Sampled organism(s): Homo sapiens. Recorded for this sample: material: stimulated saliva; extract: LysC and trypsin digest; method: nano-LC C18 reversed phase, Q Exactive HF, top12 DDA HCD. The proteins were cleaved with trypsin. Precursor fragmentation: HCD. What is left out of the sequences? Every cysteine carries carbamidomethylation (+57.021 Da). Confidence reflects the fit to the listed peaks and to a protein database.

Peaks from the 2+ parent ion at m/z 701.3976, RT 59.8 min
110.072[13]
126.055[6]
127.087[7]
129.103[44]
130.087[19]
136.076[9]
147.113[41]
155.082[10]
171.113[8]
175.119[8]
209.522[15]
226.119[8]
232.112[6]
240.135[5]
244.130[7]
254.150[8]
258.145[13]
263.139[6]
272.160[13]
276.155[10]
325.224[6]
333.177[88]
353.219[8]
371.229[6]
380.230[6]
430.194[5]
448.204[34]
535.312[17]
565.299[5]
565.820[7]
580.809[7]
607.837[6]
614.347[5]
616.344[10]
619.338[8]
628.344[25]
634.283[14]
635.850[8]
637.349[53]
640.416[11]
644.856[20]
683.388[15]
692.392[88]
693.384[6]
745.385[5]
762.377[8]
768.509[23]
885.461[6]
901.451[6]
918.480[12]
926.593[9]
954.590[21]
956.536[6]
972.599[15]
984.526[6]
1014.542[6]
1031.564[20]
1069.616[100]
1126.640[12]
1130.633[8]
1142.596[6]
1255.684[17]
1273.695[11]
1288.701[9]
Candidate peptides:
#1 LGTVIRKWN[Deamidated]GEK (99%)
Molecular formula: C63H104N18O18
Calculated monoisotopic mass: 1400.7776 Da
Precursor error: +2.2 ppm
Cleavages seen: 11 of 11
Measured neutral mass: 1400.781 Da
Stretches of unproven order: none
Ion assignments: 129.10 y1-H2O | 130.09 y1-NH3 | 147.11 y1 | 171.11 b2 | 254.15 b3-H2O | 258.15 y2-H2O | 272.16 b3 | 276.16 y2 | 333.18 y3 | 353.22 b4-H2O | 371.23 b4 | 430.19 y4-H2O | 448.20 y4 | 535.31 b9^2+ | 565.82 y9^2+ | 607.84 y10-NH3^2+ | 616.34 y10^2+ | 619.34 b11-H2O^2+ | 628.34 b11^2+ | 634.28 y5 | 635.85 y11-H2O^2+ | 640.42 b6 | 644.86 y11^2+ | 692.39 parent-H2O^2+ | 762.38 y6 | 768.51 b7 | 901.45 y7-NH3 | 918.48 y7 | 926.59 a8 | 954.59 b8 | 1014.54 y8-NH3 | 1031.56 y8 | 1069.62 b9 | 1126.64 b10 | 1130.63 y9 | 1255.68 b11 | 1288.70 y11